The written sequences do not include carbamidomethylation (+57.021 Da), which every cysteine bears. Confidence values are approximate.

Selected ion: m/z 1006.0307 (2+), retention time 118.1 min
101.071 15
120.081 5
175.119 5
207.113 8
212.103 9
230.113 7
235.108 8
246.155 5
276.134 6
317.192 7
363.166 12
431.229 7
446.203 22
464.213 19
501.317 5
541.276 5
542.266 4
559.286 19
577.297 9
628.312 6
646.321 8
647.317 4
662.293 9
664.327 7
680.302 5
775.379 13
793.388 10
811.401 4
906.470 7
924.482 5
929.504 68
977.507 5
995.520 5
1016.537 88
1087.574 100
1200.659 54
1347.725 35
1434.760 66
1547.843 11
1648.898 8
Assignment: SFQTLSFLASPTTEALAAR
Conf.: tentative, 50%
Runners-up: SFQTLSFIASPTTEALAAR [tentative, 50%]
Fragment assignments, taking the likeliest candidate:
101.071 15 immonium Q
120.081 5 immonium F
175.119 5 y1+
207.113 8 a2+
212.103 9 int QT-H2O
230.113 7 int QT
235.108 8 b2+
246.155 5 y2+
276.134 6 int FQ
317.192 7 y3+
363.166 12 b3+
431.229 7 none
446.203 22 b4-H2O+
464.213 19 b4+
501.317 5 y5+
541.276 5 none
542.266 4 none
559.286 19 b5-H2O+
577.297 9 b5+
628.312 6 none
646.321 8 b6-H2O+
647.317 4 none
662.293 9 none
664.327 7 b6+
680.302 5 none
775.379 13 none
793.388 10 b7-H2O+
811.401 4 b7+
906.470 7 b8-H2O+
924.482 5 b8+
929.504 68 y9+
977.507 5 b9-H2O+
995.520 5 b9+
1016.537 88 y10+
1087.574 100 y11+
1200.659 54 y12+
1347.725 35 y13+
1434.760 66 y14+
1547.843 11 y15+
1648.898 8 y16+

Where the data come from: Proteins were subjected to digestion with trypsin. Spectra were recorded on Orbitrap Exploris 480 using HCD fragmentation.